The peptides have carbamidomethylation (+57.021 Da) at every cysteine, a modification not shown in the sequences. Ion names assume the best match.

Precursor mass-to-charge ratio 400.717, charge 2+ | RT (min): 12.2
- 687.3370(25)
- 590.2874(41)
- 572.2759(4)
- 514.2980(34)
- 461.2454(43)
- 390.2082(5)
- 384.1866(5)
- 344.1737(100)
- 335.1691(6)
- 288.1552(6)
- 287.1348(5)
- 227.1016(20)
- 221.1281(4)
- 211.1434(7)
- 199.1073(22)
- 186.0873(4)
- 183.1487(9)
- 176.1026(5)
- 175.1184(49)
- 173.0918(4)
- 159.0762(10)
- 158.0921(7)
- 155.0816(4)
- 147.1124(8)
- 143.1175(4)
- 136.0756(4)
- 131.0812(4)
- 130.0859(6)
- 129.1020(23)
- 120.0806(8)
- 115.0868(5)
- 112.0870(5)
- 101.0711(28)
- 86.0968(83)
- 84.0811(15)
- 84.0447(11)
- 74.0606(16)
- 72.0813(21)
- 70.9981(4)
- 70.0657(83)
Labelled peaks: y1 at 175.12; y3 at 390.21; y4 at 461.25; y5 at 590.29; y6 at 687.34; y6 2+ at 344.17; b2 at 211.14; y1-NH3 at 158.09; y5-H2O at 572.28; y5-NH3 2+ at 287.13; y6-H2O 2+ at 335.17; a2 at 183.15; internal-AT-H2O at 155.08; internal-AT at 173.09; internal-PE-CO at 199.11; internal-PE at 227.10; immonium P at 70.07; immonium T at 74.06; immonium E-H2O at 84.04; immonium L/I at 86.10; immonium R-NH3 at 112.09
Top candidate: IPEATNR (high, 85%) or TGQPLER (very low, 10%)
More than one peptide fits the precursor and some of the fragments.
Modifications: none; Elemental formula: C33H57N11O12; Calculated monoisotopic mass: 799.4188 Da; Intensity explained: 74%; Stretches of unproven order: T5-N6

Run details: Proteins were proteolysed with trypsin. Instrument used: Q Exactive Plus. Fragmentation used: HCD.